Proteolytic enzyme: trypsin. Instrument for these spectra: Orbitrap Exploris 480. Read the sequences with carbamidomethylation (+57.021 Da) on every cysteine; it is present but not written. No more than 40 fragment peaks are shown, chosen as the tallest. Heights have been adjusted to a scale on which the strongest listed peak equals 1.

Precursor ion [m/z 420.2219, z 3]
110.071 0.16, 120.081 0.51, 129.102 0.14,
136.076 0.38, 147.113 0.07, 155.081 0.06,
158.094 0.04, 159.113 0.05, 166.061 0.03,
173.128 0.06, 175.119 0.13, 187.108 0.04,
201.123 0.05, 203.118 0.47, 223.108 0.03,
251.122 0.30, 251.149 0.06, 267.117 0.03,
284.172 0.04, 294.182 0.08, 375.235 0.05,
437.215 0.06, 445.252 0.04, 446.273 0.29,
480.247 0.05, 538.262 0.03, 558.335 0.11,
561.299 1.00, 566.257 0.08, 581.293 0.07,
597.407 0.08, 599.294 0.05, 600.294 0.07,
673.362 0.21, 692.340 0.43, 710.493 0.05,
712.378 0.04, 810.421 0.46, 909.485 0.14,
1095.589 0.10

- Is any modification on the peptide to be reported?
  Nope.

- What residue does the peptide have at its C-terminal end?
  That is arginine (R).

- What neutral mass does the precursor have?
  From (m/z − 1.00728) × 3 we get 1257.644 Da.

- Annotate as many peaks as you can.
  * 175.119 = y1
* 445.252 = y4
* 558.335 = y5
* 673.362 = y6
* 810.421 = y7
* 909.485 = y8
* 1095.589 = y10
* 158.094 = y1-17
* 223.108 = a2
* 110.071 = Imm-H
* 136.076 = Imm-Y

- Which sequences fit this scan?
  YSVVHDLNVGR
Confidence in the match: 0.99

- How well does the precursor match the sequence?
  Referenced to the computed m/z of 420.2228, the error is -2.2 ppm.

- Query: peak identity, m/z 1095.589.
  At m/z 1095.589 the ion is y10, which denotes the last 10 residues (SVVHDLNVGR), charge 1+.

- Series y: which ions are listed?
  y1, y4, y5, y6, y7, y8 and y10.